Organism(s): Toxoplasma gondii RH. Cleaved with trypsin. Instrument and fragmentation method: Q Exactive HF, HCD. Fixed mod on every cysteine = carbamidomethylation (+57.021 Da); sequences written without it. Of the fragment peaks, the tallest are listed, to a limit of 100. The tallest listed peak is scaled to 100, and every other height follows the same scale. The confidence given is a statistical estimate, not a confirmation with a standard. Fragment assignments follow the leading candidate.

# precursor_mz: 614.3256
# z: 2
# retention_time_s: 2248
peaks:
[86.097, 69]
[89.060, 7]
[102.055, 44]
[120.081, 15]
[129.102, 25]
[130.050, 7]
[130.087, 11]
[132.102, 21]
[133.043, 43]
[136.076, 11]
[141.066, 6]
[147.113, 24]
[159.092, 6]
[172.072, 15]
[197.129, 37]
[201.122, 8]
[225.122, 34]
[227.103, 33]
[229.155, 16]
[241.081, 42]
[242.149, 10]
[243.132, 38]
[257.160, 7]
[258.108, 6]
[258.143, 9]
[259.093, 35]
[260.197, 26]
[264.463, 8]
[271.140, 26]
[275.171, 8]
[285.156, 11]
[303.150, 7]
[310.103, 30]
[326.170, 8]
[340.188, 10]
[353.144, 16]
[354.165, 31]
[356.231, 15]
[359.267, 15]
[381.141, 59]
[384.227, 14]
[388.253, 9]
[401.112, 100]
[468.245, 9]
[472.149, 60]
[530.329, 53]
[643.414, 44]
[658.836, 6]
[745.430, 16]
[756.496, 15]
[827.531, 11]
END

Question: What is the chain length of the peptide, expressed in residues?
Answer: Its length is 11 residues.

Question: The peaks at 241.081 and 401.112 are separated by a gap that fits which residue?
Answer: Observed 160.031, residue mass 160.031, matched to cysteine (C) with carbamidomethylation.

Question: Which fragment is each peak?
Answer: 147.113 y1, 260.197 y2, 359.267 y3, 530.329 y5, 643.414 y6, 756.496 y7, 827.531 y8, 241.081 b2, 401.112 b3, 472.149 b4, 129.102 y1-H2O, 130.087 y1-NH3, 172.072 int GN, 271.140 int GNV, 285.156 int LGN, 384.227 int LGNV, 86.097 L/I immonium, 102.055 E immonium, 133.043 C(cam) immonium

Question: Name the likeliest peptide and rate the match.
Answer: [Gln->pyro-Glu]-QECALLGNVLK 99%

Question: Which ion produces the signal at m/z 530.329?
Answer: m/z 530.329 is labelled y5, which refers to the last 5 residues (GNVLK), charge 1+.

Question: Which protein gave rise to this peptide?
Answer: Rhoptry neck protein RON8 (TGVEG_306060, A0A125YRV5), residues 647 to 657; it is shared, with other genes numbering 1.